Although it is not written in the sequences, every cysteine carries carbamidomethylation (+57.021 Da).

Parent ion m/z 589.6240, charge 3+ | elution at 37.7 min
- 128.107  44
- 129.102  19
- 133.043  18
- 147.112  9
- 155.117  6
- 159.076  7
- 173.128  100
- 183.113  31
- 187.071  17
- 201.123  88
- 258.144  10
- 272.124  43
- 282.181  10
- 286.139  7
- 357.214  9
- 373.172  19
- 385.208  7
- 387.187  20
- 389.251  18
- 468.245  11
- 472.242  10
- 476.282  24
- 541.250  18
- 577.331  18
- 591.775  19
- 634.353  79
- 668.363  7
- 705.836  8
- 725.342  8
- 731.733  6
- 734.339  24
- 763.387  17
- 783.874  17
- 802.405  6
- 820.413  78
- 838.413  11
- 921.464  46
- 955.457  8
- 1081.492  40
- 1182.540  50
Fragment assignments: 129.102 -> y1-H2O | 133.043 -> imm(C(cam)) | 147.112 -> y1 | 159.076 -> internal-TG | 173.128 -> a2 | 183.113 -> b2-H2O | 187.071 -> internal-GE | 201.123 -> b2 | 258.144 -> internal-TVG | 272.124 -> internal-VGD | 282.181 -> b3-H2O | 286.139 -> internal-GDI | 357.214 -> b4 | 373.172 -> internal-TVGD | 385.208 -> internal-VGDI | 387.187 -> internal-GDIT | 389.251 -> y2 | 472.242 -> b5 | 476.282 -> y3 | 541.250 -> y9^2 | 577.331 -> y4 | 591.775 -> y10^2 | 634.353 -> y5 | 668.363 -> b7-H2O | 705.836 -> y12^2 | 725.342 -> y13-H2O^2 | 734.339 -> y13^2 | 763.387 -> y6 | 783.874 -> y14^2 | 802.405 -> y7-H2O | 820.413 -> y7 | 921.464 -> y8 | 1081.492 -> y9 | 1182.540 -> y10
Top hit: VTVGDITCTGEGTSK(+114.04)K, very high
Theoretical neutral mass: 1765.8516 Da; Error: -0.8 ppm; Intensity explained: 91%; Cleavages seen: 14 of 15; Protein: Interferon-inducible double-stranded RNA-dependent protein kinase activator A (Prkra, Q9WTX2); Neutral mass: 1765.850 Da; Order taken from the database: V1-T2

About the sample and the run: In terms of species, the sample is from Mus musculus. Sample conditions: material: macrophages; treatment: lipopolysaccharide; extract: K-ε-GG ubiquitin remnant peptide enrichment. Peptides were produced with trypsin as the protease. These are HCD spectra acquired on Q Exactive.